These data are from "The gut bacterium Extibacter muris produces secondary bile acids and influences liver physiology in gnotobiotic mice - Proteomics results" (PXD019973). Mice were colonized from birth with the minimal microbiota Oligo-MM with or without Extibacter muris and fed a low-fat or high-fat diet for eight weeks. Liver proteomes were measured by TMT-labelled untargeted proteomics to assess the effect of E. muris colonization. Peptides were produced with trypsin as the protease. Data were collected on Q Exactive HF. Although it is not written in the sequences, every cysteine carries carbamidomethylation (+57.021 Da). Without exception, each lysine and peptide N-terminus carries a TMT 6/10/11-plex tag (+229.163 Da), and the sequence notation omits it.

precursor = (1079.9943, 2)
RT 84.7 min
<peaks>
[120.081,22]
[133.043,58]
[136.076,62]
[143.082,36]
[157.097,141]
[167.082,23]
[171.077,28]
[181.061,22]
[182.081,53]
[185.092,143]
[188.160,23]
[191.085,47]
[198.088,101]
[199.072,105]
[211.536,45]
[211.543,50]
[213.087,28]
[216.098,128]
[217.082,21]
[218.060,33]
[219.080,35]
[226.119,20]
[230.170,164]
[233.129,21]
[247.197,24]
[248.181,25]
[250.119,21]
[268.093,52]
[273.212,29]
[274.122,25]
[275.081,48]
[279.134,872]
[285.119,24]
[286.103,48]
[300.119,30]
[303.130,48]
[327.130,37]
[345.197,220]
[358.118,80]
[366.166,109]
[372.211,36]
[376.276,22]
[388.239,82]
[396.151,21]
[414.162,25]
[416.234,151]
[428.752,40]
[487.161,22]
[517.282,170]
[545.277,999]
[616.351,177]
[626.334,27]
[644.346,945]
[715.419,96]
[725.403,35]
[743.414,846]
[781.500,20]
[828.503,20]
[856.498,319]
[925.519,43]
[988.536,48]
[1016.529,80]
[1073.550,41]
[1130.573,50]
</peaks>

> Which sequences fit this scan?
1) DAEVVLCGGTESMSQSPY - firm

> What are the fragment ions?
545.277 [b3], 644.346 [b4], 279.134 [y2], 743.414 [b5], 856.498 [b6], 345.197 [b1], 616.351 [a4], 517.282 [a3], 230.170 [whole tag], 416.234 [b2], 185.092 [int(SP)], 157.097 [int(SP-CO)], 216.098 [int(SQ)], 366.166 [y3], 199.072 [int(ES-H2O)], 198.088 [int(SQ-H2O)], 715.419 [a5], 388.239 [a2], 1016.529 [b7], 136.076 [imm Y], 133.043 [imm C(cam)], 182.081 [y1], 1130.573 [b9], 303.130 [int(SQS)], 988.536 [a7], 275.081 [int(CGG)], 191.085 [int(SM-CO)], 1073.550 [b8], 725.403 [b5-H2O], 219.080 [int(SM)], 218.060 [int(CG)], 626.334 [b4-H2O], 274.122 [int(LC)], 285.119 [int(SQS-H2O)], 167.082 [int(SP-H2O)], 217.082 [int(ES)], 828.503 [a6]

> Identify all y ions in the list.
y1, y2 and y3.

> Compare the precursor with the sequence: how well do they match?
With a calculated m/z of 1079.9953, the error comes to -1.0 ppm.